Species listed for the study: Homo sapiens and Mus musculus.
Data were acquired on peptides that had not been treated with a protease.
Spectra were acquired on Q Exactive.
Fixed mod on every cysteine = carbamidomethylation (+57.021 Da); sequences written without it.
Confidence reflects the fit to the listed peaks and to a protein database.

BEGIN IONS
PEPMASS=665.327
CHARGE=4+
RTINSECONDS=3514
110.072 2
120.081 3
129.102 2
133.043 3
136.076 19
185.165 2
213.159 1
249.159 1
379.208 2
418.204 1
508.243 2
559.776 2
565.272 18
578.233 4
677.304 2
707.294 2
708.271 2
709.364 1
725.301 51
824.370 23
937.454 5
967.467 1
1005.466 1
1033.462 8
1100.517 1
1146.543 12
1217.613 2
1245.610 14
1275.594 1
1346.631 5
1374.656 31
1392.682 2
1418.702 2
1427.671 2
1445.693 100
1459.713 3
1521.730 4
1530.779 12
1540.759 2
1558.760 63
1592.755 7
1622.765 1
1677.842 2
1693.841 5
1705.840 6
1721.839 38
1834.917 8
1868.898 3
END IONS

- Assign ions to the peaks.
  379.21 y3
565.27 y5
725.30 y6
824.37 y7
937.45 y8
1100.52 y9
1033.46 b9
1146.54 b10
1245.61 b11
1374.66 b12
1445.69 b13
1721.84 b15
1834.92 b16
707.29 y6-H2O
708.27 y6-NH3
1427.67 b13-H2O
1540.76 b14-H2O
1005.47 a9
1217.61 a11
1693.84 a15
185.17 int. LV-CO
213.16 int. LV
110.07 imm H
120.08 imm F
133.04 imm C(cam)
136.08 imm Y

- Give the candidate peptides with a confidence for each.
  VNQHLCGSHLVEALYLVCGERGF
How sure: 99%

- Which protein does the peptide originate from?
  Insulin, isoform 2 (INS-IGF2, F8WCM5, Homo sapiens), residues 26 to 48 (shared; other genes: 1).